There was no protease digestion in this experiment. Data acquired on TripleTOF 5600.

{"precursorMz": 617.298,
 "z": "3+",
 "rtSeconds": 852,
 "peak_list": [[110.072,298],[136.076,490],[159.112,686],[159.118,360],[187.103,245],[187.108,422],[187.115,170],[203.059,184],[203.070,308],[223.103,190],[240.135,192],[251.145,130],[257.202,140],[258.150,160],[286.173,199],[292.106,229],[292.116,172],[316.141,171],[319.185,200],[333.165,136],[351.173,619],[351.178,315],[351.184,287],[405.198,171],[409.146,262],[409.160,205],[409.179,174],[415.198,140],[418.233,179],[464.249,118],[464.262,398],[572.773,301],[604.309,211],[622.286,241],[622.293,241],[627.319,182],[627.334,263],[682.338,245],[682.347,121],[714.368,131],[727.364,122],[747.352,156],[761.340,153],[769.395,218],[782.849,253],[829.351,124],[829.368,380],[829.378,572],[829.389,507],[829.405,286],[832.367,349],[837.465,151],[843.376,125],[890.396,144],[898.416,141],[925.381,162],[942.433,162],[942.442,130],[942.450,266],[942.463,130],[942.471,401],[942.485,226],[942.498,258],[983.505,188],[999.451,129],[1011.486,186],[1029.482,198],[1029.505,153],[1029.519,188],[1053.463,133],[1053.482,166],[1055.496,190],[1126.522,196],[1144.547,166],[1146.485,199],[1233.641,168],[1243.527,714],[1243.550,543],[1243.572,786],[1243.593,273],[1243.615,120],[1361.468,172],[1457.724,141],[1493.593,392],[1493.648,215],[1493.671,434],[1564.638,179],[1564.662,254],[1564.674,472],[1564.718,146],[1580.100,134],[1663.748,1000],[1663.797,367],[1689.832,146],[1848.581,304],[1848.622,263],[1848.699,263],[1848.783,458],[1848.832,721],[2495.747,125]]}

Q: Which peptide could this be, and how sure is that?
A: SVVASYPFDDSPEHKAT
ID confidence: 99%

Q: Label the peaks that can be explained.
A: {"H immonium": 110.072, "Y immonium": 136.076, "a2": 159.112, "b2": 187.108, "b3": 286.173, "y6-NH3++": 333.165, "y11++": 622.286, "y6": 682.347, "y7": 769.395, "y14++": 782.849, "y15++": 832.367, "y9": 999.451, "y10": 1146.485, "y11": 1243.550, "y13": 1493.648, "y14": 1564.674, "y15": 1663.748}

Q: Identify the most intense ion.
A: m/z 1663.748 is labelled y15, which refers to the last 15 residues (VASYPFDDSPEHKAT), charge 1+.

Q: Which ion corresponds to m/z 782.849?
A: That's y14++ at m/z 782.849, in other words the last 14 residues (ASYPFDDSPEHKAT), charge 2+.